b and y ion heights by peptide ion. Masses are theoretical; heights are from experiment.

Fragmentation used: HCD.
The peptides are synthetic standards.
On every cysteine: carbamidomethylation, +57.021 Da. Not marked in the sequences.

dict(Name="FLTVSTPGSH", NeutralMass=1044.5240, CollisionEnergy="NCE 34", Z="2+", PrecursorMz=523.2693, masses=np.array([156.0768, 243.1088, 249.6190, 261.1598, 300.1302, 342.6692, 362.2074, 393.1931, 397.1830, 449.7351, 461.2758, 498.2307, 548.3079, 585.2627, 684.3311, 785.3788, 898.4629]), heights=np.array([22, 9, 1, 33, 5, 1, 11, 1, 100, 1, 1, 10, 1, 20, 8, 20, 1]), ion=["y1", "y2", "y5^2", "b2", "y3", "y7^2", "b3", "y8^2", "y4", "y9^2", "b4", "y5", "b5", "y6", "y7", "y8", "y9"])

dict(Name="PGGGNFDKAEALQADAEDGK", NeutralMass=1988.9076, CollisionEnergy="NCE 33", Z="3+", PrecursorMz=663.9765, masses=np.array([147.1128, 155.0815, 204.1343, 212.1030, 269.1244, 319.1612, 383.1674, 422.7010, 448.2038, 473.7274, 487.2223, 509.2460, 519.2409, 522.7409, 530.2358, 579.2829, 634.2679, 643.3122, 645.2627, 705.3050, 730.8468, 736.3442, 773.3577, 833.3635, 844.3948, 918.4240, 946.4476, 946.9347, 973.4374, 1017.4847, 1044.4745, 1146.5273, 1157.5586, 1217.5645]), heights=np.array([21, 47, 74, 17, 16, 49, 16, 18, 27, 8, 21, 11, 60, 34, 16, 18, 45, 13, 48, 100, 8, 10, 25, 55, 11, 18, 36, 50, 18, 37, 22, 14, 13, 18]), ion=["y1", "b2", "y2", "b3", "b4", "y3", "b5", "b9^2", "y4", "y9^2", "b10^2", "y10^2", "y5", "b11^2", "b6", "b12^2", "y6", "b13^2", "b7", "y7", "y14^2", "b15^2", "b8", "y8", "b9", "y18^2", "y9", "y19^2", "b10", "y10", "b11", "y11", "b12", "y12"])

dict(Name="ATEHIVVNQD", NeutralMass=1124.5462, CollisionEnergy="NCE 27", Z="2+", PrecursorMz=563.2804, masses=np.array([134.0448, 173.0921, 262.1034, 326.1767, 375.7109, 376.1463, 432.7323, 439.1936, 475.2147, 496.7616, 552.2776, 574.2831, 651.3461, 750.4145, 864.4574]), heights=np.array([11, 3, 28, 4, 7, 19, 17, 16, 7, 21, 45, 3, 100, 69, 36]), ion=["y1", "b2", "y2", "b6^2", "b7^2", "y3", "b8^2", "b4", "y4", "b9^2", "b5", "y5", "b6", "b7", "b8"])

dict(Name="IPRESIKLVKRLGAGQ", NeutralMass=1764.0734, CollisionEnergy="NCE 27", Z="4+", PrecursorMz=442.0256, masses=np.array([147.0764, 204.0979, 357.2328, 412.7531, 423.9382, 440.9540, 469.2951, 471.2982, 496.2878, 497.6558, 518.8293, 518.9861, 521.3349, 535.3456, 540.3420, 551.3370, 696.4039, 824.4988, 828.5050]), heights=np.array([10, 3, 1, 4, 1, 1, 5, 2, 2, 3, 3, 1, 17, 3, 100, 47, 5, 3, 1]), ion=["y1", "y2", "y10^3", "b7^2", "y12^3", "b11^3", "b8^2", "y9^2", "b4", "b13^3", "b9^2", "y14^3", "b14^3", "y10^2", "b15^3", "y15^3", "b6", "b7", "y8"])

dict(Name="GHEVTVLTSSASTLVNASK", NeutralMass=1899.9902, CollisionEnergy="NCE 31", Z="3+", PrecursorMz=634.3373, masses=np.array([147.1128, 195.0876, 234.1448, 305.1819, 312.1610, 324.1302, 368.7030, 419.2249, 419.2269, 423.1987, 518.2933, 524.2463, 532.7828, 585.2935, 623.3148, 631.3774, 732.4250, 736.3988, 819.4570, 837.4465, 890.4942, 924.4785, 977.5262, 1064.5582, 1165.6060]), heights=np.array([15, 15, 16, 11, 3, 14, 19, 80, 80, 15, 50, 16, 9, 4, 79, 37, 35, 63, 100, 18, 42, 6, 25, 24, 8]), ion=["y1", "b2", "y2", "y3", "b6^2", "b3", "b7^2", "y4", "b8^2", "b4", "y5", "b5", "y11^2", "b12^2", "b6", "y6", "y7", "b7", "y8", "b8", "y9", "b9", "y10", "y11", "y12"])

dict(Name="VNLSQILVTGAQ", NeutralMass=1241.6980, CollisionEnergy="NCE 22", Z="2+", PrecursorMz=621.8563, masses=np.array([147.0764, 214.1186, 218.1135, 275.1350, 327.2027, 376.1827, 414.2347, 475.2511, 542.2933, 588.3351, 655.3774, 701.4192, 768.4614, 829.4778, 867.5298, 916.5098, 968.5775, 1025.5990, 1029.5939, 1096.6361]), heights=np.array([60, 7, 13, 24, 7, 100, 4, 50, 11, 66, 47, 16, 37, 4, 48, 5, 9, 5, 3, 19]), ion=["y1", "b2", "y2", "y3", "b3", "y4", "b4", "y5", "b5", "y6", "b6", "y7", "b7", "y8", "b8", "y9", "b9", "b10", "y10", "b11"])

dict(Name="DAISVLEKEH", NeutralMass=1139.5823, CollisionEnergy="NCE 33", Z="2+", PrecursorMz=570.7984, masses=np.array([156.0768, 187.0713, 285.1194, 300.1554, 328.1741, 377.7083, 387.1874, 413.2143, 421.2243, 477.7664, 486.2558, 513.2849, 542.2569, 599.3399, 655.3409, 728.3825, 754.4094, 841.4414, 954.5255, 985.5201]), heights=np.array([100, 32, 13, 17, 4, 7, 15, 23, 20, 30, 5, 7, 26, 7, 49, 2, 22, 68, 6, 4]), ion=["y1", "b2", "y2", "b3", "y5^2", "y6^2", "b4", "y3", "y7^2", "y8^2", "b5", "y9^2", "y4", "b6", "y5", "b7", "y6", "y7", "y8", "b9"])

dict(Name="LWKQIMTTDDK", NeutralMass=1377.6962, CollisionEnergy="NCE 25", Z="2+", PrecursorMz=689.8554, masses=np.array([147.1128, 262.1397, 300.1707, 377.1667, 428.2656, 478.2144, 540.2737, 556.3242, 579.2620, 633.3134, 669.4083, 710.3026, 800.4487, 823.3866, 901.4964, 951.4452, 1002.5441, 1079.5402, 1117.5710, 1232.5980, 1265.6195]), heights=np.array([12, 31, 54, 5, 9, 10, 100, 24, 21, 43, 18, 36, 10, 39, 3, 67, 2, 64, 14, 8, 2]), ion=["y1", "y2", "b2", "y3", "b3", "y4", "y9^2", "b4", "y5", "y10^2", "b5", "y6", "b6", "y7", "b7", "y8", "b8", "y9", "b9", "b10", "y10"])

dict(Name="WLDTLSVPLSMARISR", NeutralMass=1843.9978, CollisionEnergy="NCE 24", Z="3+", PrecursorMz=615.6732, masses=np.array([175.1190, 300.1707, 415.1976, 515.7949, 516.2453, 565.3292, 608.8452, 629.3293, 665.3872, 715.9110, 773.4245, 815.4298, 829.9666, 835.9504]), heights=np.array([1, 17, 5, 11, 2, 7, 45, 3, 15, 21, 100, 1, 18, 1]), ion=["y1", "b2", "b3", "y9^2", "b4", "y10^2", "y11^2", "b5", "y12^2", "y13^2", "y14^2", "b7", "y15^2", "b15^2"])

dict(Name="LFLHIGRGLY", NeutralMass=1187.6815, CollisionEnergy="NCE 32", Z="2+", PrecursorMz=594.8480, masses=np.array([182.0812, 261.1598, 408.2298, 447.7690, 464.7718, 511.3027, 538.3060, 565.3093, 678.3933, 815.4523, 928.5363]), heights=np.array([69, 62, 84, 17, 44, 24, 10, 71, 100, 98, 62]), ion=["y1", "b2", "y7^2", "b8^2", "y8^2", "b4", "y9^2", "y5", "y6", "y7", "y8"])

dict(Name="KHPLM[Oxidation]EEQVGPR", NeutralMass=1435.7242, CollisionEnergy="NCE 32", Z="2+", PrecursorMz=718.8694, masses=np.array([175.1190, 266.1612, 329.1932, 556.3202, 586.2924, 623.3334, 654.8219, 685.3628, 814.4053, 961.4407, 1074.5248, 1171.5776]), heights=np.array([4, 62, 5, 4, 30, 13, 28, 7, 8, 9, 9, 100]), ion=["y1", "b2", "y3", "y5", "y10^2", "b5", "y11^2", "y6", "y7", "y8", "y9", "y10"])

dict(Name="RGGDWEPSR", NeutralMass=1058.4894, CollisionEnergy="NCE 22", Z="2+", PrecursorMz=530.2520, masses=np.array([175.1190, 359.2037, 386.1783, 674.3256, 701.3002, 885.3849, 903.3955]), heights=np.array([13, 54, 100, 86, 57, 7, 9]), ion=["y1", "y3", "b4", "y5", "b6", "b8", "y8"])

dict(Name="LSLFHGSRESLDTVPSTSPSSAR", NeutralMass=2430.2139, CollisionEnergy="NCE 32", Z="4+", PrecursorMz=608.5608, masses=np.array([175.1190, 201.1234, 259.1401, 302.6561, 314.2074, 333.1881, 420.2201, 445.2223, 517.2729, 545.2804, 557.7856, 576.2968, 598.3348, 604.3049, 614.3276, 671.8411, 700.3516, 705.3526, 722.3650, 729.3623, 771.8992, 792.3846, 889.4374, 1342.6750, 1443.7227, 1542.7911]), heights=np.array([15, 16, 45, 10, 3, 7, 21, 44, 100, 3, 6, 5, 8, 34, 7, 56, 22, 25, 80, 4, 27, 26, 27, 3, 2, 3]), ion=["y1", "b2", "y5^2", "y6^2", "b3", "y3", "y4", "y9^2", "y5", "y11^2", "b10^2", "b16^3", "b5", "y6", "b11^2", "b12^2", "b20^3", "y7", "b13^2", "b21^3", "b14^2", "y8", "y9", "b12", "b13", "b14"])